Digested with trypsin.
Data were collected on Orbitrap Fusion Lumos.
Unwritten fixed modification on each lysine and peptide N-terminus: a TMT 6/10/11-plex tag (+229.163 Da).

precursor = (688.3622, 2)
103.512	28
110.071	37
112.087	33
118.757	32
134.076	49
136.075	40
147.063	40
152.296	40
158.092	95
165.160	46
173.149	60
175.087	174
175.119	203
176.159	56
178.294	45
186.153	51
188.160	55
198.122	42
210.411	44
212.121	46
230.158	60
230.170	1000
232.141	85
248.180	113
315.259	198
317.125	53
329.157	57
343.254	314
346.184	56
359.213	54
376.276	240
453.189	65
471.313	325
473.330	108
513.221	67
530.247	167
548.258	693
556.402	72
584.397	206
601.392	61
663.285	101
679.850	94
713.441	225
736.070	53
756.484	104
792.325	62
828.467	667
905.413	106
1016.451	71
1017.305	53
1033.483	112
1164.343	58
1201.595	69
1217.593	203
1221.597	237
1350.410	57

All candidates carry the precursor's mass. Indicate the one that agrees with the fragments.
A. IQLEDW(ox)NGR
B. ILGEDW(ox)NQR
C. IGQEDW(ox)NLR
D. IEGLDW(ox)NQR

A (IQLEDW(ox)NGR). Matched b and y ions stand at 13 for A, 4 for B, 4 for C and 4 for D.

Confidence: 90%
Peaks accounted for: 112.087 [Imm-R-NH3], 158.092 [y1-NH3], 175.119 [y1], 230.170 [intact tag], 232.141 [y2], 315.259 [a1], 317.125 [int W(ox)N], 329.157 [y3-NH3], 343.254 [b1], 346.184 [y3], 471.313 [b2], 530.247 [y4-H2O], 548.258 [y4], 556.402 [a3], 584.397 [b3], 663.285 [y5], 679.850 [precursor-NH3++], 713.441 [b4], 792.325 [y6], 828.467 [b5], 905.413 [y7], 1016.451 [y8-NH3], 1201.595 [b8]